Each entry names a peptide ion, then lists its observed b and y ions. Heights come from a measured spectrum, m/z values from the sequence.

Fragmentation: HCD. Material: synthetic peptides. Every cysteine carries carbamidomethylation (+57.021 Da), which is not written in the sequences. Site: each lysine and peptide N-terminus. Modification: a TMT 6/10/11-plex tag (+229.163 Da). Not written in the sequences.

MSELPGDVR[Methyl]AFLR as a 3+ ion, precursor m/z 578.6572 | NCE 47
175.1190 71 y1
288.2030 7 y2
338.7163 3 y5++
361.2107 28 b1
388.2505 100 y6++
435.2714 11 y3
445.7640 1 y7++
448.2427 34 b2
506.3085 41 y4
522.8011 6 y9++
577.2853 90 b3
614.8315 1 b9++
690.3694 18 b4
775.4937 2 y6
844.4436 1 b6
959.4705 7 b7
1044.5948 1 y9

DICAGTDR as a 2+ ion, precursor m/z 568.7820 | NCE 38
175.1190 100 y1
290.1459 3 y2
345.1971 40 b1
391.1936 1 y3
448.2150 5 y4
458.2812 17 b2
519.2521 8 y5
618.3119 23 b3
679.2828 13 y6
689.3490 17 b4
746.3704 18 b5
792.3669 41 y7
847.4181 9 b6
962.4451 35 b7

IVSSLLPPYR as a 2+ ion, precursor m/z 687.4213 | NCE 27
175.1190 30 y1
343.2543 68 b1
442.3227 34 b2
529.3547 8 b3
532.2878 55 y4
616.3867 12 b4
645.3719 14 y5
729.4708 28 b5
758.4559 10 y6
842.5549 100 b6
845.4880 12 y7
932.5200 26 y8
1031.5884 40 y9
1199.7238 6 b9